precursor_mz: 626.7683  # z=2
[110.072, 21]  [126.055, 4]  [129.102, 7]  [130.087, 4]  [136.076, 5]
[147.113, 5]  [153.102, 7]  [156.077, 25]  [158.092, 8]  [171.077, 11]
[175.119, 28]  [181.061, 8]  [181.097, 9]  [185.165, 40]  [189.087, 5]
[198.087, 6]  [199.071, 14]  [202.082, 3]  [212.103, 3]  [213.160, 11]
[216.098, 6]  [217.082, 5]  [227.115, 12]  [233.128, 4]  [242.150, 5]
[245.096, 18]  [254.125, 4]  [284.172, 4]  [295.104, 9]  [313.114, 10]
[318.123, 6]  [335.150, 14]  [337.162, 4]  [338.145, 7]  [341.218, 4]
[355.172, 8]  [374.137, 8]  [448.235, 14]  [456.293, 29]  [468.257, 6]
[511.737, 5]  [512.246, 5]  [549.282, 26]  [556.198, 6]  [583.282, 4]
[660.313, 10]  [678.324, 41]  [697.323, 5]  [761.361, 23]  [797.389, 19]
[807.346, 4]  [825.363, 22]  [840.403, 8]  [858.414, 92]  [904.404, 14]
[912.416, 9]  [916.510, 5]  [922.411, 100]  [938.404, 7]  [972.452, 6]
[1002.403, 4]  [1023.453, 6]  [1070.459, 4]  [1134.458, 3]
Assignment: ESNPM[+15.9949]ETLC[+57.0215]R
Posterior probability: 0.99
Monoisotopic mass: 1251.5224 Da | Mass error: -0.3 ppm | Intensity explained: 54% | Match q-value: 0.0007
Explained peaks:
175.12	y(1)
335.15	y(2)
448.24	y(3)
549.28	y(4)
678.32	y(5)
825.36	y(6)
922.41	y(7)
217.08	b(2)
158.09	y(1)-17
318.12	y(2)-17
660.31	y(5)-18
761.36	y(6)-64
807.35	y(6)-18
858.41	y(7)-64
904.40	y(7)-18
972.45	y(8)-64
199.07	b(2)-18
313.11	b(3)-18
189.09	a(2)
374.14	internal PM[+15.9949]E

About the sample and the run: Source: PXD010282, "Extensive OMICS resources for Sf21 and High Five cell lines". Species listed for the study: Spodoptera frugiperda and Trichoplusia ni. Digest: trypsin. Fragments with a clear isotope pattern were recalculated as singly charged ions.